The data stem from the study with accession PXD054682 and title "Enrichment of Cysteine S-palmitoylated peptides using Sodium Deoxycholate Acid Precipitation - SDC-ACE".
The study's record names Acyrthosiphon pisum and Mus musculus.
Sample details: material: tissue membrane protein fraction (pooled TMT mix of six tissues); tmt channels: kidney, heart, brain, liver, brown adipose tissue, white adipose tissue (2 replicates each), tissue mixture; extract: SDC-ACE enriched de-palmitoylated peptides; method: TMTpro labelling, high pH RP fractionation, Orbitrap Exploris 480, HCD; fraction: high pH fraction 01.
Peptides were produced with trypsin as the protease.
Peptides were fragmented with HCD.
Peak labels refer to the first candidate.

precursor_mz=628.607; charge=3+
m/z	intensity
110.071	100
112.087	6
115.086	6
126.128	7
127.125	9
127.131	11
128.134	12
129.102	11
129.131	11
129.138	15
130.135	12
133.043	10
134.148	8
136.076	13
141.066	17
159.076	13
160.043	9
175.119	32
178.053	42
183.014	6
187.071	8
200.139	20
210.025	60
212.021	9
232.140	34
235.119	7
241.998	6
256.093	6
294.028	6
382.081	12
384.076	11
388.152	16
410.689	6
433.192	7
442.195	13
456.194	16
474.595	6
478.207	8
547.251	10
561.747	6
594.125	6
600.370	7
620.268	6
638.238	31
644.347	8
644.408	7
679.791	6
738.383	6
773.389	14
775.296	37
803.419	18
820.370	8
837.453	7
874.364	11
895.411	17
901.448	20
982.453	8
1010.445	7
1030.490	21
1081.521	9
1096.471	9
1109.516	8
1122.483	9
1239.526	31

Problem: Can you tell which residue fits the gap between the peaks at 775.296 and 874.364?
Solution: The gap amounts to 99.068; the matching residue is valine (V) at residue mass 99.068.

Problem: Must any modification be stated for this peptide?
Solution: Yes. Modification list: carbamidomethylation on C7 and carbamidomethylation on C11.

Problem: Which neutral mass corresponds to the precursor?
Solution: The value is 1882.799 Da, the product of (m/z − 1.00728) and 3.

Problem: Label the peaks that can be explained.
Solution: 175.119 -> y1, 232.140 -> y2, 478.207 -> y4, 638.238 -> y5, 775.296 -> y6, 388.152 -> y6^2, 874.364 -> y7, 820.370 -> y13^2, 547.251 -> y13^3, 456.194 -> b7^2, 1010.445 -> b8, 1109.516 -> b9, 982.453 -> a8, 1081.521 -> a9, 110.071 -> immonium H, 112.087 -> immonium R-NH3, 133.043 -> immonium C(cam)

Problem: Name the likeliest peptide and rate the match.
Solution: EDHRNVC(+57.02)VVHC(+57.02)MDGR
Match confidence: 99%
Close rivals: none found